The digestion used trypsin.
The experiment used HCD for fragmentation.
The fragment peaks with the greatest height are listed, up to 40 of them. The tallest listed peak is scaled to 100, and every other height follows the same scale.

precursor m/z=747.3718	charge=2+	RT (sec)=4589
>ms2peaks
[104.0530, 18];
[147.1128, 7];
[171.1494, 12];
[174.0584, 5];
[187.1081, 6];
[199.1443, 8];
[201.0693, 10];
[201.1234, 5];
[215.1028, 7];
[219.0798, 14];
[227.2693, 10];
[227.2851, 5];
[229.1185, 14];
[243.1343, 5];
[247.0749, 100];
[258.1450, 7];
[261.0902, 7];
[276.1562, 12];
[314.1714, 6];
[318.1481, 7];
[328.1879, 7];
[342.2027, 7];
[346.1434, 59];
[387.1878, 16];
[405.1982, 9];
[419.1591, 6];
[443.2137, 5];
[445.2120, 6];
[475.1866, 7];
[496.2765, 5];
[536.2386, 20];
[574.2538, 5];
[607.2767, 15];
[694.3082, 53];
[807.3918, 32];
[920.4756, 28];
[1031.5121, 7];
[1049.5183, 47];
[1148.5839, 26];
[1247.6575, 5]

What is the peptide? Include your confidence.
MDVVELISAMEEK - high

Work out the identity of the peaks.
104.0530 immonium M
147.1128 y1
171.1494 VV-CO internal
187.1081 DV-CO internal
199.1443 VV internal
201.1234 IS internal
215.1028 DV internal
219.0798 a2
229.1185 VE internal
243.1343 EL internal
247.0749 b2
258.1450 y2-H2O
261.0902 ME internal
276.1562 y2
314.1714 DVV internal
318.1481 a3
328.1879 VVE internal
342.2027 VEL internal
346.1434 b3
387.1878 y3-H2O
405.1982 y3
419.1591 SAME internal
443.2137 DVVE internal
445.2120 b4
536.2386 y4
574.2538 b5
607.2767 y5
694.3082 y6
807.3918 y7
920.4756 y8
1031.5121 y9-H2O
1049.5183 y9
1148.5839 y10
1247.6575 y11

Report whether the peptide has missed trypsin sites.
Zero missed sites.

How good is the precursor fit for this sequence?
The calculated m/z comes out at 747.3649, for an error of +9.2 ppm.